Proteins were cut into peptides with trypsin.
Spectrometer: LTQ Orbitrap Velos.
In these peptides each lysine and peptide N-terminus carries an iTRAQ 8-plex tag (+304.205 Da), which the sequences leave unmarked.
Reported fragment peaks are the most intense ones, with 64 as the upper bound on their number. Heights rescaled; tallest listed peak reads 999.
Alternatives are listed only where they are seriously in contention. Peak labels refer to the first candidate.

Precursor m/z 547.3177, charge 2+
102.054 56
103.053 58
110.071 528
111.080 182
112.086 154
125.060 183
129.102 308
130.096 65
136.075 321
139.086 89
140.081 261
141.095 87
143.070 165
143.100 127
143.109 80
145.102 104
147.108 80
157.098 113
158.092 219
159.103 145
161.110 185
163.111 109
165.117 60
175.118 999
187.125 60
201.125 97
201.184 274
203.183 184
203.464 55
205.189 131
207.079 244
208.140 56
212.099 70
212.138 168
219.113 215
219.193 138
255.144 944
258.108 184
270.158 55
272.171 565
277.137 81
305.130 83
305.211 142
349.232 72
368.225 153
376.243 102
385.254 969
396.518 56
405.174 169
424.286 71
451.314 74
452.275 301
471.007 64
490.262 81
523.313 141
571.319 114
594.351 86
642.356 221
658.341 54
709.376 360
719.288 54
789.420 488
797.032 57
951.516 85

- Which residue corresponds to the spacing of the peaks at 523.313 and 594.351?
  Here the gap is 71.038, a match for alanine (A) with its residue mass of 71.037.

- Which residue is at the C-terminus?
  The residue is arginine (R).

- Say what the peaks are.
  175.118	y1 +R
272.171	y2 +P
385.254	y3 +L
571.319	y5 +AD
642.356	y6 +A
452.275	b1 +F
523.313	b2 +A
594.351	b3 +A
709.376	b4 +D
158.092	y1-NH3
255.144	y2-NH3
368.225	y3-NH3
424.286	a1
258.108	int(AAD)
112.086	imm R-NH3
305.211	intact tag

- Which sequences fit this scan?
  FAADLPR [high]

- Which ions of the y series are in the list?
  y1, y2, y3, y5 and y6.

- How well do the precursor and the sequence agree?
  Calculation gives m/z 547.3190, hence an error of -2.4 ppm.

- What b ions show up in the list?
  b1, b2, b3 and b4.